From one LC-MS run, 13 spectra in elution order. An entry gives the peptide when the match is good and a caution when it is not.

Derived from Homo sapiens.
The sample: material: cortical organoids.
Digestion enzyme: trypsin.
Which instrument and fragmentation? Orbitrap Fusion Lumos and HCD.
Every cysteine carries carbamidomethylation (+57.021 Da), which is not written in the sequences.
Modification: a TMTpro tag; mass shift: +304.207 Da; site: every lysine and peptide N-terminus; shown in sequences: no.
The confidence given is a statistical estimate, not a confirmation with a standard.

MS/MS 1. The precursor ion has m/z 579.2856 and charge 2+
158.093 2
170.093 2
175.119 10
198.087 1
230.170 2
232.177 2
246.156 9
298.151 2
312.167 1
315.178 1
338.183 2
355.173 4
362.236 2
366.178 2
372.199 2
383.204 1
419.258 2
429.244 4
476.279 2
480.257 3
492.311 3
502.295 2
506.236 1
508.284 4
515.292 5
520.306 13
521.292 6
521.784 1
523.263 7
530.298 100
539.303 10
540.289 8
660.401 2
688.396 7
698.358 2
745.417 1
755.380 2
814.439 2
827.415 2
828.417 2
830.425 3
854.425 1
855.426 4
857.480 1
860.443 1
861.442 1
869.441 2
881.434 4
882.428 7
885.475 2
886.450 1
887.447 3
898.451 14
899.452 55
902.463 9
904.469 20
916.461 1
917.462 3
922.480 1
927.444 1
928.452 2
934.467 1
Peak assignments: y1 175.12, y2 246.16, b1 362.24, b2 419.26, b3 520.31, b5 688.40, b6 745.42, y1-NH3 158.09, y3-H3PO4 315.18, y4-H3PO4 372.20, y6-H3PO4 540.29, y8-H3PO4 698.36, b3-H2O 502.30, b7-H3PO4 814.44, b8-H3PO4 885.48, a3 492.31, a5 660.40, prec-H3PO4 2+ 530.30
Proposed sequence: GGTPAGS(ph)AR, very strong, 99%
Chemical formula: C38[13C]7H78N13[15N]2O18P
Source protein: Dihydropyrimidinase-related protein 3 (DPYSL3, Q14195)
Location: 512-520

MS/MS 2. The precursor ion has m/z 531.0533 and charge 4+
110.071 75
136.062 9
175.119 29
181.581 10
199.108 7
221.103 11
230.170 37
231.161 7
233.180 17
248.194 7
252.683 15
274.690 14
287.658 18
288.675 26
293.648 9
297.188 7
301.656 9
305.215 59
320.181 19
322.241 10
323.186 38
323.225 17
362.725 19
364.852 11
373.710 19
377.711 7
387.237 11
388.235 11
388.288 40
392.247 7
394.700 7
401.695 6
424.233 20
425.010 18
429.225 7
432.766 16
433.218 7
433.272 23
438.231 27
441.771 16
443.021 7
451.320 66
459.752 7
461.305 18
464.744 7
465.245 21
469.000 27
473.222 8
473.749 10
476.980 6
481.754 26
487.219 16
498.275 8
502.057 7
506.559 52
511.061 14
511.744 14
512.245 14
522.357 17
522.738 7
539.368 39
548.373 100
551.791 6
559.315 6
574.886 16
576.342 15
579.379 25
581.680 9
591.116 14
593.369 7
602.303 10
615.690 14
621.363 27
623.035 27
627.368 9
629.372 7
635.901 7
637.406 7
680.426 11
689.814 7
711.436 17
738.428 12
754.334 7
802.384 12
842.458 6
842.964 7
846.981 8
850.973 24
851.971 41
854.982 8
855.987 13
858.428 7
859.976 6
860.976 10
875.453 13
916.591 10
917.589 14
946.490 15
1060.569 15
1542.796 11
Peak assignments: y1 451.32, y2 548.37, y2 2+ 274.69, y4 2+ 539.37, y5 2+ 574.89, b1 2+ 231.16, b2 576.34, b2 2+ 288.68, b5 2+ 487.22, b6 2+ 522.74, b2-NH3 559.32, b3-H3PO4 2+ 323.19, b4-H3PO4 2+ 373.71, b5-H3PO4 875.45, b5-H3PO4 2+ 438.23, b6-H3PO4 946.49, b6-H3PO4 2+ 473.75, b8-H3PO4 2+ 738.43, prec-H3PO4 4+ 506.56, intact tag 305.22
Proposed sequence: RDS(ph)TEAPKPK, very strong, 98%
Chemical formula: C71[13C]21H157N18[15N]6O29P
Source protein: Integrator complex subunit 1 (INTS1, Q8N201)
Location: 1316-1325

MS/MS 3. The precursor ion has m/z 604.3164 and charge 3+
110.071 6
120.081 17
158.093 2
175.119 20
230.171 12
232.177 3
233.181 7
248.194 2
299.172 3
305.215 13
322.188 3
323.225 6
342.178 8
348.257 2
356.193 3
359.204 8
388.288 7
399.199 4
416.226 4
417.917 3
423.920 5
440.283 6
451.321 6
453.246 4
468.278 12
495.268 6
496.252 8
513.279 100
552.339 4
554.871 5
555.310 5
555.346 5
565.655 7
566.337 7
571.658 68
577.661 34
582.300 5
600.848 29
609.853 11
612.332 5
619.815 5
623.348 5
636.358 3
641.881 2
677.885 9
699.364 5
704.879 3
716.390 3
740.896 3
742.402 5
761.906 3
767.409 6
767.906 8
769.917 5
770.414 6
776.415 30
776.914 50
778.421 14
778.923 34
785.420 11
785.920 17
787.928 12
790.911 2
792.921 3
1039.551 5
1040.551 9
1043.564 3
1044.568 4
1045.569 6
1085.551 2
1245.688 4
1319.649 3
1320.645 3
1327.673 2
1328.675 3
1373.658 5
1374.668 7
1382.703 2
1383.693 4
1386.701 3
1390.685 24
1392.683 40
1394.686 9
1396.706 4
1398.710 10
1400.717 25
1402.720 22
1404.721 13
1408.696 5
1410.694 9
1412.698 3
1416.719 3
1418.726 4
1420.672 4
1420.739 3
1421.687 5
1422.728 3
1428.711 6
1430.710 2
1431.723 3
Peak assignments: y1 175.12, y3 359.20, y4 416.23, y5 513.28, b1 468.28, b2 555.31, b3 612.33, b4 699.36, b5 2+ 566.34, y1-NH3 158.09, y3-NH3 342.18, y4-NH3 399.20, y5-H2O 495.27, y5-NH3 496.25, y6-H3PO4 582.30, y9-H2O 2+ 619.82, y10-H3PO4 1245.69, y10-H3PO4 2+ 623.35, b6-H3PO4 2+ 600.85, b8-H3PO4 2+ 677.89, a1 440.28, prec-H3PO4 3+ 571.66, intact tag 305.22
Proposed sequence: YSGSKS(ph)PGPSR, very strong, 99%
Chemical formula: C63[13C]14H126N17[15N]4O26P
Source protein: Serine/threonine-protein kinase DCLK2 (DCLK2, Q8N568)
Location: 303-313

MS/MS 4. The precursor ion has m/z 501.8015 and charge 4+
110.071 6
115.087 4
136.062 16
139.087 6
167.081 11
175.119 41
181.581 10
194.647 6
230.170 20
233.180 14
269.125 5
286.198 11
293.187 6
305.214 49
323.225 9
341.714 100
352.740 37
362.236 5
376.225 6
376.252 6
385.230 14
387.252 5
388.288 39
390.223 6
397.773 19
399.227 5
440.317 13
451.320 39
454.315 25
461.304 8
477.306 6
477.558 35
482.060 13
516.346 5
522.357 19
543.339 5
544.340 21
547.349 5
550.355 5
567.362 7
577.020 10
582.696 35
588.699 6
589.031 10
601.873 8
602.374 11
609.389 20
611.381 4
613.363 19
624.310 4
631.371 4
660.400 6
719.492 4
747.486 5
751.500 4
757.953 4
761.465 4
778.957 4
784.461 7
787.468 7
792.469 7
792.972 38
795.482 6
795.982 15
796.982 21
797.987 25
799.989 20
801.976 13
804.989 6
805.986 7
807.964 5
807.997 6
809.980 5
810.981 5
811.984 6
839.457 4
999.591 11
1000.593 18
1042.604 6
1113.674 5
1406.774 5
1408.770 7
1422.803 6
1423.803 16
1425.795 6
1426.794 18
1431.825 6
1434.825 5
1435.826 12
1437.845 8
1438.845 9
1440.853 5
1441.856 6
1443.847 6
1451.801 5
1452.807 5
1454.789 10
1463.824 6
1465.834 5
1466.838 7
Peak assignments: y1 175.12, y3 2+ 352.74, b1 362.24, b2 2+ 397.77, b3 2+ 454.32, b5 2+ 567.36, y4-H3PO4 2+ 387.25, y6-H3PO4 999.59, b6-H3PO4 2+ 601.87, prec-H3PO4 4+ 477.31, intact tag 305.21, b6-H3PO4 2+ iso1 602.37
Proposed sequence: GKLPES(ph)PKR, strong, 90%
Chemical formula: C68[13C]21H154N17[15N]6O25P
Source protein: Nucleolar transcription factor 1 (UBTF, P17480)
Location: 479-487

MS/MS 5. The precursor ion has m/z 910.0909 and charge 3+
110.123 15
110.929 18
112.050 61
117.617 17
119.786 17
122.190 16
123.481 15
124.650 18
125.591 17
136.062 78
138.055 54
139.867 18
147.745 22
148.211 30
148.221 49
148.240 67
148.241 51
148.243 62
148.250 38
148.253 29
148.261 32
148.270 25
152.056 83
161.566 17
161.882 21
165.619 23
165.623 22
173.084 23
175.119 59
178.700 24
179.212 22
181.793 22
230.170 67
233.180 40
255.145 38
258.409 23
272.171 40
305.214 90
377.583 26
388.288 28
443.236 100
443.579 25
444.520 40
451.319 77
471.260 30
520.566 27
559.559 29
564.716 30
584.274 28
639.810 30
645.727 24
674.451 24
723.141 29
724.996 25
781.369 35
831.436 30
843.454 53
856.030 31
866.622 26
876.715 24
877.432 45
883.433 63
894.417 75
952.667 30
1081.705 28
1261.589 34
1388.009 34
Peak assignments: y1 175.12, y2 272.17, y4 443.24, y12 2+ 639.81, y15 2+ 781.37, y17 2+ 894.42, y2-NH3 255.15, y12-NH3 1261.59, b6-H3PO4 843.45, prec-H3PO4 3+ 877.43, intact tag 305.21
Proposed sequence: TEAPGT(ph)PEGPEPERPSPGDGNPR, moderate, 80%; alternatively T(ph)EAPGTPEGPEPERPSPGDGNPR, very weak, 5%
Source protein: Solute carrier family 12 member 7 (SLC12A7, Q9Y666)
Location: 25-47

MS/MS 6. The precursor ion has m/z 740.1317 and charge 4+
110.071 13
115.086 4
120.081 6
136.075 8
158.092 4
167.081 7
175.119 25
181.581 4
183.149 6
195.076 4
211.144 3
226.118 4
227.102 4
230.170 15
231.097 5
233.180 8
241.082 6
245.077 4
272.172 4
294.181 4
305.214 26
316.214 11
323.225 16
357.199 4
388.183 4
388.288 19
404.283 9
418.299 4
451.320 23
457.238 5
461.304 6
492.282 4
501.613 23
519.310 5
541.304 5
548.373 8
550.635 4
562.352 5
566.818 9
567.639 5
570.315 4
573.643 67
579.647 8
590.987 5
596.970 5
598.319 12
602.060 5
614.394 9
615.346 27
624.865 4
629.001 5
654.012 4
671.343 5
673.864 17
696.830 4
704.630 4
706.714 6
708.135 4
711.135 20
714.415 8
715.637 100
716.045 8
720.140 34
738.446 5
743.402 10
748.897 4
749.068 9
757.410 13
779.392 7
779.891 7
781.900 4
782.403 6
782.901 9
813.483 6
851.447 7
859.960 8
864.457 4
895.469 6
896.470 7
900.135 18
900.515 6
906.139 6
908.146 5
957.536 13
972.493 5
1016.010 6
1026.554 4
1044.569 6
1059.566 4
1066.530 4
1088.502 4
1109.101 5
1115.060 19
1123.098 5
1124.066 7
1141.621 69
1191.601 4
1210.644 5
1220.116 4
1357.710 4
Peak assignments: y1 175.12, y5 615.35, y6 714.42, y7 813.48, y8 900.52, y9 957.54, y10 1044.57, y11 1141.62, b1 404.28, b3 2+ 316.21, b8 2+ 566.82, b10 2+ 673.86, b11 3+ 501.61, b12 3+ 550.64, y1-NH3 158.09, y3-NH3 388.18, y5-NH3 598.32, y10-H2O 1026.55, y12-H3PO4 1210.64, y13-H3PO4 1357.71, y14-H3PO4 2+ 757.41, y16-H3PO4 2+ 864.46, y18-H3PO4 2+ 972.49, y19-H3PO4 2+ 1016.01, y20-H3PO4 2+ 1066.53, y21-H3PO4 2+ 1115.06, b3-NH3 614.39, b11-NH3 2+ 743.40, b13-H3PO4 2+ 859.96, b19-H3PO4 2+ 1123.10, prec-H3PO4 4+ 715.64, int(PL-CO) 183.15, int(PL) 211.14, int(TE) 231.10, imm. F 120.08, intact tag 305.21
Proposed sequence: VARPTSSEVDRFS(ph)PSGSVVPLTER, very strong, 99%
Chemical formula: C118[13C]7H207N34[15N]2O44P
Source protein: Zinc finger and BTB domain-containing protein 37 (ZBTB37, Q5TC79)
Location: 298-321

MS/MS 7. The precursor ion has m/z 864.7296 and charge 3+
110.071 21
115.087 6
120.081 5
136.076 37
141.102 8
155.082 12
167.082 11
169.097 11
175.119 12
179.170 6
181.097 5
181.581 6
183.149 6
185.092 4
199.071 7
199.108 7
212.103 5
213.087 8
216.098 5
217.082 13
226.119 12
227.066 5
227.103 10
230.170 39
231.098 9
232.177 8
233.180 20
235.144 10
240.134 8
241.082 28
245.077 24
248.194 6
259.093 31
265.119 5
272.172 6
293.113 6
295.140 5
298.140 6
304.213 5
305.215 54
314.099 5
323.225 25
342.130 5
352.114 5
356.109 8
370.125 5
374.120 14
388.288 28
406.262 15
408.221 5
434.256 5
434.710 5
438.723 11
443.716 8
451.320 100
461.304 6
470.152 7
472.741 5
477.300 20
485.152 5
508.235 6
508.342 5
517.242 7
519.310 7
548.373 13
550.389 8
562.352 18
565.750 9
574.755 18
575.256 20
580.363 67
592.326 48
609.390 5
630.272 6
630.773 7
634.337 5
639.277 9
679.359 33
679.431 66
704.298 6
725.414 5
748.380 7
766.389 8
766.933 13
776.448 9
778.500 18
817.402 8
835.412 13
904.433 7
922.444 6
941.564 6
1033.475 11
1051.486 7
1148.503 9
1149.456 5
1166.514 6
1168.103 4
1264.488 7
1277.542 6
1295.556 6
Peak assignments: y1 451.32, y2 580.36, y3 679.43, y4 778.50, y5 941.56, b1 406.26, b2 477.30, b3 592.33, b4 679.36, b5 766.39, b8 1149.46, b9 1264.49, y2-H2O 562.35, b5-H2O 748.38, b6-H3PO4 835.41, b7-H3PO4 922.44, b8-H3PO4 1051.49, b9-H3PO4 1166.51, b10-H3PO4 1295.56, int(EDE-H2O) 356.11, int(EDE) 374.12, imm. Y 136.08, intact tag 305.22
Proposed sequence: TADSSS(ph)SEDEEEYVVEK, moderate, 65%; alternatively TADSSSS(ph)EDEEEYVVEK, very weak, 25%; alternatively TADSS(ph)SSEDEEEYVVEK, very weak, 10%
Source protein: Chromobox protein homolog 5 (CBX5, P45973)
Location: 8-24

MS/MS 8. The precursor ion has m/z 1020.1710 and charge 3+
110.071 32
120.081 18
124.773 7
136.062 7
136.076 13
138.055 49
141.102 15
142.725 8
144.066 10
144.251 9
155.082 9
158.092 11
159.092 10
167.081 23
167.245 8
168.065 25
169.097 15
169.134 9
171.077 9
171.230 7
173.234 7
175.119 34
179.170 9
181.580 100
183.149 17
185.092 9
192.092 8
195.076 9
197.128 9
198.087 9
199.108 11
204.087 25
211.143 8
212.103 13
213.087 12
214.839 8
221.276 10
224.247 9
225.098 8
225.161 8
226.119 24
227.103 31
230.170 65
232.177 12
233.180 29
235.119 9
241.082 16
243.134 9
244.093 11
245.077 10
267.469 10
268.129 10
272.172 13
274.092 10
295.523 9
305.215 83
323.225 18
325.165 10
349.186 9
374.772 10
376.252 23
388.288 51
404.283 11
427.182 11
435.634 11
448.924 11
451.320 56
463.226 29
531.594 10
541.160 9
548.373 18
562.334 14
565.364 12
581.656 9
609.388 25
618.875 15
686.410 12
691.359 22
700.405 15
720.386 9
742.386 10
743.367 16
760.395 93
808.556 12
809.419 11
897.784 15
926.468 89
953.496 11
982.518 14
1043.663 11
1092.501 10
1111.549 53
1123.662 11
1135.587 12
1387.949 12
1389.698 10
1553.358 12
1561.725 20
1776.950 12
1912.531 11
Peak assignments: y1 175.12, y3 349.19, y5 463.23, y8 760.40, b1 376.25, b4 691.36, b5 1123.66, b5 2+ 562.33, b6 2+ 618.88, b7 2+ 700.41, b12 2+ 982.52, y1-NH3 158.09, y8-H2O 742.39, y8-NH3 743.37, y10-H3PO4 926.47, y12-H3PO4 1111.55, y16-H3PO4 1561.73, y19-H3PO4 2+ 1135.59, imm. F 120.08, imm. Y 136.08, intact tag 305.22
Proposed sequence: AEADKIYSFTDNAPS(ph)PSIGGSSR, very strong, 99%
Chemical formula: C117[13C]14H207N30[15N]4O47P
Source protein: Zinc finger protein 609 (ZNF609, O15014)
Location: 790-812

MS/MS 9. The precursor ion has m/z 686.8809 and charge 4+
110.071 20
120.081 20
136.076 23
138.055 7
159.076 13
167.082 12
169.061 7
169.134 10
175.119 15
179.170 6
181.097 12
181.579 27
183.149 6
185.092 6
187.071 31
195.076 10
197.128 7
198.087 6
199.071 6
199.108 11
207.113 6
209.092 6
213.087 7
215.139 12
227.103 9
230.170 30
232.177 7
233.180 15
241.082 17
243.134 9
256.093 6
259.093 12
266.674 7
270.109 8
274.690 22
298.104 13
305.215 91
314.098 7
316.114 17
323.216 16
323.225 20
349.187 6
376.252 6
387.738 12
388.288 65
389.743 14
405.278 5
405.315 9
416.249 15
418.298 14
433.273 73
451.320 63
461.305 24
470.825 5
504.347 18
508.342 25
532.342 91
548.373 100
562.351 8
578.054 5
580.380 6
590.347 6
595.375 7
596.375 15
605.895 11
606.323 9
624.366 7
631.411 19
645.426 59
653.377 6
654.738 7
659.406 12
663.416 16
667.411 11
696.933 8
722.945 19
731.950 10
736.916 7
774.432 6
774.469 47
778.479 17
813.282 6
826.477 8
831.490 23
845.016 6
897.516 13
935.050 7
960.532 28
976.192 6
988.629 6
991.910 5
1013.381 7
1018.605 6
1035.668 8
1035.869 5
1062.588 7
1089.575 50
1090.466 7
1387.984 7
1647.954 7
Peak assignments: y1 451.32, y2 548.37, y2 2+ 274.69, b1 433.27, b2 532.34, b3 645.43, b4 774.47, b5 831.49, b6 960.53, b7 1089.58, y3-H3PO4 631.41, y4-H3PO4 778.48, y4-H3PO4 2+ 389.74, y5-H3PO4 2+ 605.90, y7-H3PO4 2+ 722.95, a1 405.28, a2 504.35, int(EG-CO) 159.08, int(EG-H2O) 169.06, int(EG) 187.07, int(LE-CO) 215.14, int(EE-H2O) 241.08, int(LE) 243.13, int(EE) 259.09, int(EGE-H2O) 298.10, int(EGE) 316.11, int(KF) 580.38, int(YK) 596.38, int(AYK) 667.41, imm. F 120.08, imm. Y 136.08, intact tag 305.22
Proposed sequence: QVLEGEEIAYKFT(ph)PK, very strong, 99%
Chemical formula: C105[13C]21H202N21[15N]6O37P
Source protein: Lamin-B2 (LMNB2, Q03252)
Location: 506-520

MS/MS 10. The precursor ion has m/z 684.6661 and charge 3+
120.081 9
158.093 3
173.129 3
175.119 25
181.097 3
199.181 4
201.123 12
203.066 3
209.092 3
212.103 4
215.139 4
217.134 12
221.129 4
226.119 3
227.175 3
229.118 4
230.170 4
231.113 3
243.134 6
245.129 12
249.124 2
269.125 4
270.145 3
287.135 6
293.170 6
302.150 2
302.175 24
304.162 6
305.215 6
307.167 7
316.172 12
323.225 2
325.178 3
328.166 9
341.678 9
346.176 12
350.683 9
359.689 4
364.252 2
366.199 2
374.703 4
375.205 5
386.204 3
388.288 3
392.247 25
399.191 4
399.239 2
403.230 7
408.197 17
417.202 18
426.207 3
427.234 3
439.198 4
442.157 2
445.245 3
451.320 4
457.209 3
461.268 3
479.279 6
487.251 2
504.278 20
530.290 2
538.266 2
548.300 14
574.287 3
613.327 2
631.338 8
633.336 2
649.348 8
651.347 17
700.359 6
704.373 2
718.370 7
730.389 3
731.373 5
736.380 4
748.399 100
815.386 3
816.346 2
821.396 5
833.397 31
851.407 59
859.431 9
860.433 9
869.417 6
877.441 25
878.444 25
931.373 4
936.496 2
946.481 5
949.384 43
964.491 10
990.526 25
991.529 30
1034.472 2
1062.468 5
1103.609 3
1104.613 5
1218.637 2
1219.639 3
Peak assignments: y1 175.12, y2 304.16, y3 403.23, y4 504.28, y5 651.35, y6 748.40, y6 2+ 374.70, y7 877.44, y8 990.53, y9 1103.61, y10 1218.64, b1 392.25, b2 479.28, b6 949.38, b7 1062.47, y1-NH3 158.09, y2-NH3 287.14, y3-NH3 386.20, y4-NH3 487.25, y5-H2O 633.34, y6-H2O 730.39, y6-NH3 731.37, y7-H2O 859.43, b2-H2O 461.27, b3-H3PO4 548.30, b4-H3PO4 649.35, b5-H3PO4 736.38, b5-H2O 816.35, b6-H3PO4 851.41, b6-H2O 931.37, b7-H3PO4 964.49, a1 364.25, a7 1034.47, int(TV-CO) 173.13, int(IL-CO) 199.18, int(TV) 201.12, int(SD) 203.07, int(LE-CO) 215.14, int(PF-CO) 217.13, int(FT-CO) 221.13, int(IL) 227.18, int(DI) 229.12, int(FT-H2O) 231.11, int(LE) 243.13, int(PF) 245.13, int(FT) 249.12, int(PFT-H2O) 328.17, int(PFT) 346.18, int(PFTV) 445.25, int(PFTVE) 574.29, imm. F 120.08, intact tag 305.22, y7-H2O iso1 860.43, y7 iso1 878.44, y8 iso1 991.53
Proposed sequence: SSS(ph)TSDILEPFTVER, strong, 85%; alternatively SSST(ph)SDILEPFTVER, very weak, 10%
Chemical formula: C79[13C]7H140N19[15N]2O34P
Source protein: Ral GTPase-activating protein subunit alpha-1 (RALGAPA1, Q6GYQ0)
Location: 795-809

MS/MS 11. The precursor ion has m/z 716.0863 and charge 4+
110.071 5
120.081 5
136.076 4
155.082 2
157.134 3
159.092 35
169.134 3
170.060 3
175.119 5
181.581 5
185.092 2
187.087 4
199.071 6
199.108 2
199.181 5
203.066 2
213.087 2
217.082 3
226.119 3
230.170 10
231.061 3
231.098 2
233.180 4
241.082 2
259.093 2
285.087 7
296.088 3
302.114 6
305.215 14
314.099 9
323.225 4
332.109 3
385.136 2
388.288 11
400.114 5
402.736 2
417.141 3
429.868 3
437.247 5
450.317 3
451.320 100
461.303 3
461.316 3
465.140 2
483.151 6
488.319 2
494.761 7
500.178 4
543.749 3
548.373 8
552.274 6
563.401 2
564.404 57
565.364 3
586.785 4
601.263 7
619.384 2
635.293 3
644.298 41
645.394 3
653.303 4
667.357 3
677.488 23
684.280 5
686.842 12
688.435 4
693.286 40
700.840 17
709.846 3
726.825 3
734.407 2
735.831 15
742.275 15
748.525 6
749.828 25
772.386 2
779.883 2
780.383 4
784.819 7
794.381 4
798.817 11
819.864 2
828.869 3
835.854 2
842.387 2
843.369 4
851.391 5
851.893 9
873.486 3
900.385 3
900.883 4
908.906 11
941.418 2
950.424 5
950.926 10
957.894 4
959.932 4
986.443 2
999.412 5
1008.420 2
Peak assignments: y1 451.32, y2 564.40, y3 677.49, y4 748.53, b1 461.32, b3 619.38, b5 2+ 402.74, b7 2+ 543.75, b8 2+ 601.26, b10 2+ 742.28, b11 2+ 798.82, b6-H3PO4 873.49, b6-H3PO4 2+ 437.25, b7-H3PO4 2+ 494.76, b8-H3PO4 2+ 552.27, b10-H3PO4 2+ 693.29, b11-H3PO4 2+ 749.83, b13-H3PO4 2+ 900.39, b14-H3PO4 2+ 957.89, b15-H3PO4 2+ 1008.42, int(DT-H2O) 199.07, int(DD-CO) 203.07, int(DT) 217.08, int(DD) 231.06, int(WD) 302.11, int(DDT-H2O) 314.10, int(DDT) 332.11, int(WDD) 417.14, imm. W 159.09, intact tag 305.22, b13-H3PO4 2+ iso1 900.88
Proposed sequence: RGTGQS(ph)DDS(ph)DIWDDTALIK, very strong, 98%
Chemical formula: C103[13C]14H189N27[15N]4O47P2
Source protein: Survival motor neuron protein (SMN1, Q16637)
Location: 23-41

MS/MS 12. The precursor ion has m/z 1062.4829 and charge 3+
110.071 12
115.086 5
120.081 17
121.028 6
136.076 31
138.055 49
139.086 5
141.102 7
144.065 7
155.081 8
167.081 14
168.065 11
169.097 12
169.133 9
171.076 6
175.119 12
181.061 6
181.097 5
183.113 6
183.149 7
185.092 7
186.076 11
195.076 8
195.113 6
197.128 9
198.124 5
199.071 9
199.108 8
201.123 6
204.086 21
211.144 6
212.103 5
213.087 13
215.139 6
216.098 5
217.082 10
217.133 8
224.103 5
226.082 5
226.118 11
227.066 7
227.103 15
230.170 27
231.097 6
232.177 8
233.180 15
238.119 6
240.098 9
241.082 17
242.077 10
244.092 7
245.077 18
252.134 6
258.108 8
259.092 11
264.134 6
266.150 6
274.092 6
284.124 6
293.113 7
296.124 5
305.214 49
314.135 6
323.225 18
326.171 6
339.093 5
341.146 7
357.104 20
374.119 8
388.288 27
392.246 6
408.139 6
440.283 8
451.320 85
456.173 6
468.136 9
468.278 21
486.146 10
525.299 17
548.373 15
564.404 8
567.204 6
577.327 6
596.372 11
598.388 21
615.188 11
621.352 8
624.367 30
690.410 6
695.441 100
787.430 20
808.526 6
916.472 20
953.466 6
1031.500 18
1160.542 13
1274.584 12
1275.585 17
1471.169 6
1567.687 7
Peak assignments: y1 451.32, y2 598.39, y3 695.44, y4 808.53, b1 468.28, b2 525.30, b3 624.37, b4 787.43, b5 916.47, b6 1031.50, b7 1160.54, b8 1274.58, a1 440.28, a3 596.37, int(EDE) 374.12, int(YED) 408.14, imm. F 120.08, imm. Y 136.08, intact tag 305.21, b8 iso1 1275.59
Proposed sequence: YGVYEDENYEVGS(ph)DDEEIPFK, moderate, 65%; alternatively YGVYEDENY(ph)EVGSDDEEIPFK, very weak, 30%
Source protein: E3 ubiquitin-protein ligase RNF113A (RNF113A, O15541)
Location: 241-261

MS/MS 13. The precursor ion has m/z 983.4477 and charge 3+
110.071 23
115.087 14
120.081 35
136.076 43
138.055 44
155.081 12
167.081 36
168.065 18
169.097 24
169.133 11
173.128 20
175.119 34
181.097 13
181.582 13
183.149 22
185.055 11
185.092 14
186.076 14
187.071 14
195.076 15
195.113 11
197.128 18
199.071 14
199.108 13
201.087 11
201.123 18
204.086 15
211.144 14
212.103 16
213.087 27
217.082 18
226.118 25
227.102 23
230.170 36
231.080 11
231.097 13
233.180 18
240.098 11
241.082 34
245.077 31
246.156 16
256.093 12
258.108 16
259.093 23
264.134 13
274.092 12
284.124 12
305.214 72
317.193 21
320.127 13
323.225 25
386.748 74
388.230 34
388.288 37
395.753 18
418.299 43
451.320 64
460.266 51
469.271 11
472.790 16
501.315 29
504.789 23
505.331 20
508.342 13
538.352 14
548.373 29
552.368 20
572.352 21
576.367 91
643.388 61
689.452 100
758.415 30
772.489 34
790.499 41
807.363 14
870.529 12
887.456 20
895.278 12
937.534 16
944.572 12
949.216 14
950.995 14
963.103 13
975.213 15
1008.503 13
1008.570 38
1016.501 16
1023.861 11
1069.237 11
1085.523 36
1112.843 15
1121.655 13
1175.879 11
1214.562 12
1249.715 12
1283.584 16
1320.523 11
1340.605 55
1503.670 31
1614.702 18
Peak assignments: y1 175.12, y2 246.16, y3 317.19, y4 388.23, y5 501.32, y6 572.35, y7 643.39, y8 758.42, y9 887.46, y10 1016.50, b1 418.30, b2 505.33, b3 576.37, b4 689.45, b5 790.50, b6 937.53, b7 1008.57, b8 1121.66, b9 1249.72, y11-H3PO4 1085.52, y12-H3PO4 1214.56, b5-H2O 772.49, b7-CH4SO 944.57, a3 548.37, int(DAA) 258.11, int(TM(ox)A) 320.13, imm. Y 136.08, intact tag 305.21
Proposed sequence: LSAITM(ox)ALQYGS(ph)ES(ph)EEDAALAAAR, moderate, 65%; alternatively LSAITM(ox)ALQY(ph)GSES(ph)EEDAALAAAR, very weak, 30%
Source protein: Protein polybromo-1 (PBRM1, Q86U86)
Location: 342-365